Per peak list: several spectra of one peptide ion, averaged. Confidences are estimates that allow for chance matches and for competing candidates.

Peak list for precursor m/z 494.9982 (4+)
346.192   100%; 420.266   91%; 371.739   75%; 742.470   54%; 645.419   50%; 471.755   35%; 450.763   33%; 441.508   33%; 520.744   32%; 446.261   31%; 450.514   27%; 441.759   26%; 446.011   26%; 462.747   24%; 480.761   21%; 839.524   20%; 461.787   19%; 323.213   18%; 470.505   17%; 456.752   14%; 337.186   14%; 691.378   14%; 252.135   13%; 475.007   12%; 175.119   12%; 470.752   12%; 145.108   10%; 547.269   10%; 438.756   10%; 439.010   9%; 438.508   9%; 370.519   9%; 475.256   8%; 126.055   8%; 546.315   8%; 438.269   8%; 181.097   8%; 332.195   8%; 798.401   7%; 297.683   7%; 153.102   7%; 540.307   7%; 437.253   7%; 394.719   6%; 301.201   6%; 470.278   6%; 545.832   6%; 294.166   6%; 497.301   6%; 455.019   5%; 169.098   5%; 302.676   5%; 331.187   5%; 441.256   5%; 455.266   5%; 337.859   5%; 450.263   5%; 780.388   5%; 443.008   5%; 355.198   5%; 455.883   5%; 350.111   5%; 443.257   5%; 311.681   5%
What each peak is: {"175.119": "y1 +R", "645.419": "y4 +PK(+144.10)T", "323.213": "y4^2+", "742.470": "y5 +P", "371.739": "y5^2+", "839.524": "y6 +P", "420.266": "y6^2+", "438.269": "b2 +(+144.10)-HR", "311.681": "b4^2+ +PS", "461.787": "y7-H3PO4^2+", "497.301": "y8-H3PO4^2+", "545.832": "y9-H3PO4^2+", "302.676": "b4-H2O^2+", "691.378": "b5-H3PO4", "346.192": "b5-H3PO4^2+", "394.719": "b6-H3PO4^2+", "520.744": "b8-H3PO4^2+", "470.505": "p-H3PO4^4+", "169.098": "int(PA)", "350.111": "int(PAT(+79.97))", "145.108": "whole tag", "470.752": "p-H3PO4^4+ isotope"}
Best match: (+144.10)-HRPSS(+79.97)PAT(+79.97)PPPK(+144.10)TR
Confidence: very likely
Could also be: (+144.10)-HRPS(+79.97)SPAT(+79.97)PPPK(+144.10)TR (long shot)
Molecular formula: C74[13C]6H135N25[15N]2O27P2; Monoisotopic mass: 1975.9638 Da; Stretches of unproven order: H1-R2, P3-S4, S5-T8, P11-T13

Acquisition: This one is from Mus musculus. Ion dissociation was performed by HCD.